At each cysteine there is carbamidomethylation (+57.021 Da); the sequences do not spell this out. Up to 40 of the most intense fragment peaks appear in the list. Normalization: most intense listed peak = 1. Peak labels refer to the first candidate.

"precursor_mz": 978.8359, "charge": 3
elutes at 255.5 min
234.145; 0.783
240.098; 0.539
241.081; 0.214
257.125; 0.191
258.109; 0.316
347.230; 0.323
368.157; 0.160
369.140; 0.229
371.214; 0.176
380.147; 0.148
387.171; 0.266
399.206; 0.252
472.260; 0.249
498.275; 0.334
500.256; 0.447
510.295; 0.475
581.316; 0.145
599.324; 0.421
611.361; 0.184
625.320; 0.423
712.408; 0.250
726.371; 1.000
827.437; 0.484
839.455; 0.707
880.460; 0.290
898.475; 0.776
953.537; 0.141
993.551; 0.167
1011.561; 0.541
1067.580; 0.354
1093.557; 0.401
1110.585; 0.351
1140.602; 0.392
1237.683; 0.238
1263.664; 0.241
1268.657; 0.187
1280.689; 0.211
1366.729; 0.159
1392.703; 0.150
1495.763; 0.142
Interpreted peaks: 234.145 (y2), 240.098 (int(EQ-18)), 257.125 (int(QQ)), 258.109 (int(EQ)), 347.230 (y3), 380.147 (int(TDY)), 387.171 (b4), 399.206 (int(PMGI)), 472.260 (a5), 498.275 (int(PMGIV)), 500.256 (b5), 510.295 (y4), 581.316 (b6-18), 599.324 (b6), 611.361 (int(PMGIVL)), 625.320 (y5), 712.408 (b7), 726.371 (y6), 827.437 (b8), 839.455 (y7), 880.460 (b9-18), 898.475 (b9), 993.551 (b10-18), 1011.561 (b10), 1093.557 (y9-17), 1110.585 (y9), 1140.602 (b11), 1263.664 (y11-17), 1268.657 (b12), 1280.689 (y11), 1392.703 (y12-17)
Best match: TPMGIVLDALEQQEEGINR[Deamidated]LTDYISK (prob. 0.99)
Theoretical neutral mass: 2933.4692 Da
Error: +5.7 ppm
Matched intensity: 87%
Bonds covered: 17 of 25

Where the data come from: Source organism: Homo sapiens. Sample details: material: colon mucosa biopsy; clinical group: rheumatoid arthritis, gastrointestinal healthy; method: label-free LC-MS/MS, Q Exactive Plus, positive DDA. Enzyme used for proteolysis: trypsin. Fragmentation technique: HCD.